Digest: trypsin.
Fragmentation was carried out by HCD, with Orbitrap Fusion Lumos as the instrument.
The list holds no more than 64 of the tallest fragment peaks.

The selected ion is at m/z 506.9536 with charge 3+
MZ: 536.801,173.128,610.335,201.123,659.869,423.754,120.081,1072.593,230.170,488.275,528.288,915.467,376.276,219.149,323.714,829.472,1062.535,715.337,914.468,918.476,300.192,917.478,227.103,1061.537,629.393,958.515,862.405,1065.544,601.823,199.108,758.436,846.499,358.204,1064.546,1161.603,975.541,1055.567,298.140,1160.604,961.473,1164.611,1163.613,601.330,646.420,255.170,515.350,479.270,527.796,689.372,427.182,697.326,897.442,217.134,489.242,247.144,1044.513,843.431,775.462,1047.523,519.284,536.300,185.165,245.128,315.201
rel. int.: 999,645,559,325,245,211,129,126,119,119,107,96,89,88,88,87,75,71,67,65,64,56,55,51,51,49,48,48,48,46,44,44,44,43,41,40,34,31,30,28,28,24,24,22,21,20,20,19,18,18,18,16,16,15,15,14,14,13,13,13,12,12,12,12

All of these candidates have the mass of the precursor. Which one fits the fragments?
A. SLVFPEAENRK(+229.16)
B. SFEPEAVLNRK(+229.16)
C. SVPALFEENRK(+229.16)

Best fit: A
How many b and y ions match? 14 for A, 3 for B and 4 for C.

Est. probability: 99%
Peak annotations: 536.801 is y7²⁺ | 173.128 is a2 | 610.335 is y8²⁺ | 201.123 is b2 | 659.869 is y9²⁺ | 423.754 is y5²⁺ | 120.081 is F immonium | 1072.593 is y7 | 230.170 is tag ion | 488.275 is y6²⁺ | 528.288 is y7-NH3²⁺ | 376.276 is y1 | 219.149 is internal-VF-CO | 323.714 is y3²⁺ | 829.472 is y5-NH3 | 300.192 is b3 | 227.103 is internal-PE | 629.393 is y3-NH3 | 958.515 is y6-NH3 | 601.823 is y8-NH3²⁺ | 199.108 is internal-PE-CO | 758.436 is y4-NH3 | 846.499 is y5 | 975.541 is y6 | 1055.567 is y7-NH3 | 298.140 is internal-PEA | 601.330 is y8-H2O²⁺ | 646.420 is y3 | 515.350 is y2-NH3 | 479.270 is y6-H2O²⁺ | 527.796 is y7-H2O²⁺ | 427.182 is internal-PEAE | 697.326 is internal-PEAENR | 217.134 is internal-FP-CO | 247.144 is internal-VF | 775.462 is y4 | 245.128 is internal-FP | 315.201 is y3-NH3²⁺